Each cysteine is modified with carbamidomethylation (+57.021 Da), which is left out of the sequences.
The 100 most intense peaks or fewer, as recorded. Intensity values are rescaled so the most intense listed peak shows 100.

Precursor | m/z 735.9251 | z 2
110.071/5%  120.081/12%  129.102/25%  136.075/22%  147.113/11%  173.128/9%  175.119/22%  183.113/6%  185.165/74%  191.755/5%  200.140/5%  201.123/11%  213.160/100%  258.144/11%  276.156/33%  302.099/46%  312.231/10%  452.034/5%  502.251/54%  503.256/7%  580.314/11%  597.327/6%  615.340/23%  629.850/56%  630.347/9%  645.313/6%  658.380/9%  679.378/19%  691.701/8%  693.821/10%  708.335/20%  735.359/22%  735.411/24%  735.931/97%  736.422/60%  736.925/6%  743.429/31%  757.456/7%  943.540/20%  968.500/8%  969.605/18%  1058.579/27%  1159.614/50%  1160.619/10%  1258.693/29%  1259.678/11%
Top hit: LVVTDSIKLPEEK
Match probability: 95%
Runners-up: VIVTDSIKLPEEK - 5%
Different peptides fit this precursor.
Elemental formula: C66H115N15O22; Calculated mass: 1469.8341 Da; Precursor error: +1.0 ppm; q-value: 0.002; Protein match: Ribose-phosphate pyrophosphokinase (prs, A0A3Q8CSB6); Protein positions: 274-286; Organism: Liquorilactobacillus hordei; Neutral mass: 1469.836 Da
Peak identities for the first candidate:
ion	m/z
b2	213.160
a2	185.165
y11²⁺	629.850
y4	502.251
y10	1159.614
y2	276.156
y6	743.429
y11	1258.693
y9	1058.579
y1-H2O	129.102
b6	615.340
y8	943.540
y12²⁺	679.378
b9	969.605
y2-H2O	258.144
y1	147.113
internal-VT	201.123
y10²⁺	580.314
b3	312.231
y10 isotope	1160.619
internal-VT-CO	173.128
y11²⁺ isotope	630.347
y4 isotope	503.256
b6-H2O	597.327
internal-VT-H2O	183.113

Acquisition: Label-free proteomics of water kefir lactic acid bacteria (Lactobacillus nagelii and Lactobacillus hordei) grown alone or in co-culture with Saccharomyces cerevisiae, to predict metabolic exchange between bacteria and yeast. Cultures were grown in water kefir medium for 10 h in triplicate; this dataset holds a single-culture L. hordei run. The sample: organism: Liquorilactobacillus hordei; strain: TMW 1.1822; material: whole culture cells; treatment: none (single culture); time: 10 hour; medium: water kefir medium. The digestion used trypsin. Spectra were recorded on Q Exactive HF using HCD fragmentation.